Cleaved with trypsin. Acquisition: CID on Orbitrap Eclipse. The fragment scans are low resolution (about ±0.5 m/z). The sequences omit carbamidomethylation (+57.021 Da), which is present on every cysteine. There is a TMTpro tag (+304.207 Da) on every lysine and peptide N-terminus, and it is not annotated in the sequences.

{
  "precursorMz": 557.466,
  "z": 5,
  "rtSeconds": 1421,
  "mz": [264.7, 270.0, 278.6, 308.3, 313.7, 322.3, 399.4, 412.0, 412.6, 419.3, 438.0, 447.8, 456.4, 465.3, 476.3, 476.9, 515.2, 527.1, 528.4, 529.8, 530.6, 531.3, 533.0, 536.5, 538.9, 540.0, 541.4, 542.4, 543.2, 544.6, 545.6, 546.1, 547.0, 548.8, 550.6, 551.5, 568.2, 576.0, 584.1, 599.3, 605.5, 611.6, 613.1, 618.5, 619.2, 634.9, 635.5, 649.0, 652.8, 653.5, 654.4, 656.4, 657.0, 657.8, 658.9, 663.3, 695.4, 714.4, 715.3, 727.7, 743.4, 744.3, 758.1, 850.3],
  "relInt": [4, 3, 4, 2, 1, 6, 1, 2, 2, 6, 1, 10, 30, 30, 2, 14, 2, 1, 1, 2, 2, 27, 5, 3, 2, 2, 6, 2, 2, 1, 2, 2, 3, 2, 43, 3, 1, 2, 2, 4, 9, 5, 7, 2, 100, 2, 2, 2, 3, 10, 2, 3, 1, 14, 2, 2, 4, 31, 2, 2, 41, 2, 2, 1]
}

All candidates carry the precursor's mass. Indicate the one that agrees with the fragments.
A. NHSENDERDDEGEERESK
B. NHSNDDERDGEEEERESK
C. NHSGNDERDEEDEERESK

Which one? C, NHSGNDERDEEDEERESK. Match counts for b and y ions: 14 for A, 14 for B and 22 for C.

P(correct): 99%
Fragment matches:
419.3,b1
456.4,b6-H2O^2+
465.3,b6^2+
476.9,y5^2+
605.5,b13-H2O^3+
619.2,y12^3+
714.4,y15^3+
743.4,y16^3+